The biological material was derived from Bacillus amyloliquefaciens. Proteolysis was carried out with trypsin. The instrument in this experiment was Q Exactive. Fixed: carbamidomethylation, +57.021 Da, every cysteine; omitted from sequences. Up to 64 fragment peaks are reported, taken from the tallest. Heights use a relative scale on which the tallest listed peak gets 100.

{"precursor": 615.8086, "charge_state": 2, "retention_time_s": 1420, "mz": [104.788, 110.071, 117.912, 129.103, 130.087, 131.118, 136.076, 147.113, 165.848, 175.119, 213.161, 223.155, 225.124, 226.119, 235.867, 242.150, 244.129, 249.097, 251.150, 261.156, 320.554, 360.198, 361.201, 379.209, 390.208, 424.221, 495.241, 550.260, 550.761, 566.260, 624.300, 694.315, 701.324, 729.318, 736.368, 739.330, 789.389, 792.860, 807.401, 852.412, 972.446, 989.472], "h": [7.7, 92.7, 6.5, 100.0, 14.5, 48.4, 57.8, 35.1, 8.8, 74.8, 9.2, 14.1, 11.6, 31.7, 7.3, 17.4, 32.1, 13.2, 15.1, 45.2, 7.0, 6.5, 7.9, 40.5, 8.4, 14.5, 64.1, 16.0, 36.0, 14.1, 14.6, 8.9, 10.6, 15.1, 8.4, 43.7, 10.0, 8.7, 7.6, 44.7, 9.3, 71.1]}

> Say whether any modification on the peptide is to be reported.
No, none to report.

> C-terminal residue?
K, that is, lysine.

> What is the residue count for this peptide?
A total of 10 residues.

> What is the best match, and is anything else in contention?
IQHLDEAYNK (99%)

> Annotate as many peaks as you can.
y1-H2O 129.103, immonium H 110.071, y8 989.472, y8 2+ 495.241, immonium Y 136.076, y2 261.156, y7 852.412, y6 739.330, b3 379.209, y9-NH3 2+ 550.761, y1 147.113, y2-NH3 244.129, b2 242.150, y9-H2O 2+ 550.260, internal HL 251.150, y5 624.300, y1-NH3 130.087, y3 424.221, internal HL-CO 223.155, b2-NH3 225.124, b7-H2O 789.389, y8-NH3 972.446, b6 736.368, b3-H2O 361.201, b7 807.401